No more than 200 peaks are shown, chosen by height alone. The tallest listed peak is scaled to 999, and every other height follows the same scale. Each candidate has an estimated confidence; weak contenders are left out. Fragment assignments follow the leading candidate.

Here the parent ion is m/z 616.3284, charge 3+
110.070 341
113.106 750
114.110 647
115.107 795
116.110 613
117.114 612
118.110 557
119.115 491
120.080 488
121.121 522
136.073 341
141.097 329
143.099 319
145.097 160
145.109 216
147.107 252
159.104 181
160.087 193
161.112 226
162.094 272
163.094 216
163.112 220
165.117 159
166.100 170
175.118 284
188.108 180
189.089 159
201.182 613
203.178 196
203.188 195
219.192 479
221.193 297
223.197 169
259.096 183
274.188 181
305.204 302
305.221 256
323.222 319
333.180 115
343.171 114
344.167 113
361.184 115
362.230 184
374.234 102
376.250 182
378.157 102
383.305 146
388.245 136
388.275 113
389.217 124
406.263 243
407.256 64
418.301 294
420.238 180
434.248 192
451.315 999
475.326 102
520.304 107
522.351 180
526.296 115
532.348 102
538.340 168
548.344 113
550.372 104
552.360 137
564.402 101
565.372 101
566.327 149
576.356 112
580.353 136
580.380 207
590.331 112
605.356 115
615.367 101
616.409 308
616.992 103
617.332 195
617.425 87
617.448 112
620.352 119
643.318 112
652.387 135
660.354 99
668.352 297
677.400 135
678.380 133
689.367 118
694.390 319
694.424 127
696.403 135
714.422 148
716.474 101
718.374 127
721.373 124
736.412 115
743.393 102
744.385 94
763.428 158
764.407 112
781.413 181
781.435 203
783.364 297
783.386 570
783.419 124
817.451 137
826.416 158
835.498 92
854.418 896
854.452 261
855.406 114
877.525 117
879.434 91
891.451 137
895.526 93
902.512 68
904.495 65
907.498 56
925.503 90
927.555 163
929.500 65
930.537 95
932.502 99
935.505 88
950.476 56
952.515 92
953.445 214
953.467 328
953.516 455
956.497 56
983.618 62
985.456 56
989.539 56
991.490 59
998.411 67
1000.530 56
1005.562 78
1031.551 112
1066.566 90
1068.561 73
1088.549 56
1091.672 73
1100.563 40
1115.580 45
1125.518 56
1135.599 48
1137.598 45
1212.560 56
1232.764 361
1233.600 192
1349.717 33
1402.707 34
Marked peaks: 451.315 is y1 | 854.418 is b5 | 115.107 is reporter ion | 113.106 is reporter ion | 114.110 is reporter ion | 116.110 is reporter ion | 117.114 is reporter ion | 783.386 is b4 | 118.110 is reporter ion | 121.121 is reporter ion | 119.115 is reporter ion | 953.467 is b6 | 694.390 is y3 | 668.352 is b3 | 406.263 is b1 | 781.435 is y4 | 763.428 is y4-H2O | 826.416 is a5 | 580.353 is y2 | 721.373 is y10²⁺ | 764.407 is y4-NH3 | 590.331 is y8²⁺ | 1066.566 is b7 | 1135.599 is b8-H2O
Interpretation: [+304.2054]-TFDDAVLSNEK[+304.2054] (high)
Modifications: an iTRAQ 8-plex tag on the N-terminus and an iTRAQ 8-plex tag on K11
Elemental formula: C67[13C]14H131N19[15N]2O27
Theoretical neutral mass: 1845.9934 Da
Mass error: -16.2 ppm
Explained intensity: 33%
Cleavages seen: 9 of 10
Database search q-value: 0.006
Source protein: protein disulfide-isomerase (Ahy_A07g037335, A0A444Y916)
Location: 432-442
Species: Arachis hypogaea
Order not shown by the fragments: F2-D3

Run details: The sample is from Arachis hypogaea. Experimental condition: run type: fraction series; material: shell; extract: high-pH reversed-phase peptide fraction; itraq channels: mixed treatment conditions. Proteolysis was carried out with trypsin. The instrument in this experiment was TripleTOF 5600.